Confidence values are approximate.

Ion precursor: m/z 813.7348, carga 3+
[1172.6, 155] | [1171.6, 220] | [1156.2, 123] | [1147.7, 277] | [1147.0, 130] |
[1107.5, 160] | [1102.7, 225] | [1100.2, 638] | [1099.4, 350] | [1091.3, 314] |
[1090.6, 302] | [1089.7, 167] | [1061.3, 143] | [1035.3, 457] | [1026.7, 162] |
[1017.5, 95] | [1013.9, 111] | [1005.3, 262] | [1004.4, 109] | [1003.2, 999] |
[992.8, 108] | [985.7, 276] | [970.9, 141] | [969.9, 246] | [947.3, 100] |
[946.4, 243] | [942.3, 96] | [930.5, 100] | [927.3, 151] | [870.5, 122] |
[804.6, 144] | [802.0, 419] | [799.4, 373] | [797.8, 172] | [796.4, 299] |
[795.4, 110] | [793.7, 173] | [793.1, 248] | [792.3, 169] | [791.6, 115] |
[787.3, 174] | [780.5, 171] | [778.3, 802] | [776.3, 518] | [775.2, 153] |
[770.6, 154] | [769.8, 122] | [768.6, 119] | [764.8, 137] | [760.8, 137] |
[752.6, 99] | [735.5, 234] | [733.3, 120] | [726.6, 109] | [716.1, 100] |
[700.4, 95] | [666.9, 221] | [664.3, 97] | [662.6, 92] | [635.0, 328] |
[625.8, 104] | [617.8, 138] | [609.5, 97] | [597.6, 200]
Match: IKEVTERAEDEEEINAELTAK with a sodium ion in place of a proton (+21.982 Da) (unlocalised)
Conf.: 90%
Ions assigned: 776.3 y20^3+, 1035.3 y18^2+, 1099.4 y19^2+, 635.0 y11^2+, 985.7 y17^2+, 1171.6 b10, 792.3 y14^2+, 1172.6 b10 isotope, 1061.3 b18^2+, 1147.0 b20^2+, 870.5 y15^2+, 768.6 y7, 700.4 b6

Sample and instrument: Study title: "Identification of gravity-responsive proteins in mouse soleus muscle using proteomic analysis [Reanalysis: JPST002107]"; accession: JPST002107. This sample is of Mus musculus origin. Digestion of the proteins employed trypsin. MS/MS on LTQ Orbitrap Elite, fragmentation by CID. Fragment masses are of low resolution, good to about 0.5 m/z.